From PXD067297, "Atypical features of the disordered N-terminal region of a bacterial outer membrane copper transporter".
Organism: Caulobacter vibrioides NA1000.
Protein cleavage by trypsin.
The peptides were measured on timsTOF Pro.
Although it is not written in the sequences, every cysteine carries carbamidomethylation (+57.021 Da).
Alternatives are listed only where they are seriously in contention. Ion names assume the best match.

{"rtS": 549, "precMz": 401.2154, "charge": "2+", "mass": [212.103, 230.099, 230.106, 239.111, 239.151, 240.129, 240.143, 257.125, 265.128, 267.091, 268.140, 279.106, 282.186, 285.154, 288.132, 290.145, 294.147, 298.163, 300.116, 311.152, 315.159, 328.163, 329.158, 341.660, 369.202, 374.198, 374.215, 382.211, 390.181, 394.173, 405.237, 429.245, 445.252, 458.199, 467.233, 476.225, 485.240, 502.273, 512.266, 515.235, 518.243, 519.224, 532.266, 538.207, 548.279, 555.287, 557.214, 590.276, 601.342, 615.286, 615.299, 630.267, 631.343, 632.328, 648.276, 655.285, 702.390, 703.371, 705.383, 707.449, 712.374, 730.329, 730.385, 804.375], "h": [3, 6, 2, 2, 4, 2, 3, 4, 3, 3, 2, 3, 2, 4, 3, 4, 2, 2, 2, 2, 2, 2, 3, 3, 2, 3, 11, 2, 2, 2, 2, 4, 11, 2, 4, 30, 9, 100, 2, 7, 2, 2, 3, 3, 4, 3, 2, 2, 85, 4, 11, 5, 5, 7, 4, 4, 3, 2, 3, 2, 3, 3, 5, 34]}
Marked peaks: 257.125 -> int GAGA; 285.154 -> int VGAG; 374.215 -> y4; 445.252 -> y5; 485.240 -> b6; 502.273 -> y6; 601.342 -> y7; 712.374 -> y8-H2O; 730.385 -> y8
Best hit: AEVGAGAAR
Confidence in the match: 99%
Next best: none found
Modified residues: none; Molecular formula: C32H56N12O12; Precursor mass error: +2.7 ppm; Explained intensity: 50%; Backbone bonds with an ion: 6 of 8; Protein: NrtR DNA-binding winged helix domain-containing protein (CCNA_01517, A0A0H3C851); Position in protein: 106-114; Neutral mass: 800.416 Da; Residues whose order the peaks leave open: A7-R9